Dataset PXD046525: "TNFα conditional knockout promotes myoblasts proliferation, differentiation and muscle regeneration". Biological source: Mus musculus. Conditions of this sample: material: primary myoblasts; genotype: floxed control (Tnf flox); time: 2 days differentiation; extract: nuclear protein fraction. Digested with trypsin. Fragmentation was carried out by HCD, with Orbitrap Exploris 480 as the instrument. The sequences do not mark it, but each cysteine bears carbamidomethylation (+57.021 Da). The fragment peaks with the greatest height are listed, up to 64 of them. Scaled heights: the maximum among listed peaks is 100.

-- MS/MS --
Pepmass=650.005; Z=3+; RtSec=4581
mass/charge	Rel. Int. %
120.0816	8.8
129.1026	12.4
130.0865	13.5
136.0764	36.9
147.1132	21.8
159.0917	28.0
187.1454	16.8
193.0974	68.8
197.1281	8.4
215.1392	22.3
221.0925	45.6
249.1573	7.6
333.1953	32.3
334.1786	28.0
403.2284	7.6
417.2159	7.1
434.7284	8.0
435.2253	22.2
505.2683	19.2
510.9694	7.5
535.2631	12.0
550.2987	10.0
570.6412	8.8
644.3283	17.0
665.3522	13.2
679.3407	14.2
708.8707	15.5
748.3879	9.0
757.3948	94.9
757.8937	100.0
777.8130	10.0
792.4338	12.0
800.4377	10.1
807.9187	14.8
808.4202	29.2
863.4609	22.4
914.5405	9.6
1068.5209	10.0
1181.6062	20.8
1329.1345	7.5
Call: GYLTPSSAQEHLFAIWK
Probability: 99%
PTMs: none
Calculated mass: 1946.9890 Da
Backbone bonds with an ion: 7 of 16
Peak annotations:
y1 147.11
y2 333.20
y11²⁺ 665.35
y12²⁺ 708.87
y13²⁺ 757.39
y14²⁺ 807.92
b2 221.09
b3 334.18
b4 435.23
b15²⁺ 808.42
y1-H2O 129.10
y1-NH3 130.09
y13-H2O²⁺ 748.39
b4-H2O 417.22
a2 193.10
precursor-NH3³⁺ 644.33
int. LT-CO 187.15
int. LT-H2O 197.13
int. LT 215.14
imm(F) 120.08
imm(Y) 136.08
imm(W) 159.09
y13²⁺ 13C 757.89